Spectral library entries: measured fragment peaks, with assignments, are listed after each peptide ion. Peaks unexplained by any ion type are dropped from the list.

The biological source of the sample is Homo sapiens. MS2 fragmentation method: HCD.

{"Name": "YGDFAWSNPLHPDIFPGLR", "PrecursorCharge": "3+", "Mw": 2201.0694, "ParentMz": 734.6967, "msms": [[159.092, 0.166, "imm(W)"], [175.119, 0.075, "y1"], [193.097, 0.042, "a2"], [221.092, 0.104, "b2"], [235.108, 0.066, "internal DF-CO"], [263.102, 0.051, "internal DF"], [320.124, 0.076, "internal GDF"], [336.119, 0.440, "b3"], [348.203, 0.065, "internal PLH"], [391.160, 0.060, "internal GDFA"], [442.278, 0.094, "y4"], [517.285, 0.044, "y9-H2O^2+"], [526.291, 0.071, "y9^2+"], [554.227, 0.050, "b5"], [589.346, 0.083, "y5"], [631.355, 0.198, "y11^2+"], [688.375, 0.073, "y12^2+"], [702.431, 0.181, "y6"], [731.892, 0.208, "y13^2+"], [824.933, 0.284, "y14^2+"], [860.451, 0.199, "y15^2+"], [914.510, 1.000, "y8"], [933.981, 0.073, "y16^2+"], [1020.009, 0.059, "y18^2+"], [1051.569, 0.264, "y9"], [1164.649, 0.053, "y10"], [1261.708, 0.142, "y11"]]}
Estimated confidence: confident

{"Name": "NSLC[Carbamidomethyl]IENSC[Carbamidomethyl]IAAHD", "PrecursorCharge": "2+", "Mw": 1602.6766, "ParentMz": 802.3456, "msms": [[110.072, 0.352, "imm(H)"], [133.043, 0.647, "imm(C(cam))"], [174.088, 0.192, "a2"], [202.082, 0.989, "b2"], [246.128, 0.376, "internal LC[Carbamidomethyl]-CO"], [271.105, 0.922, "y2"], [274.123, 0.680, "internal LC[Carbamidomethyl]"], [287.170, 0.244, "a3"], [297.156, 0.271, "b3-H2O"], [315.168, 1.000, "b3"], [342.141, 0.641, "y3"], [413.177, 0.724, "y4"], [887.366, 0.290, "y8"], [998.403, 0.246, "y9-H2O"], [1016.414, 0.825, "y9"], [1129.484, 0.700, "y10"], [1289.525, 0.728, "y11"]]}
Estimated confidence: confident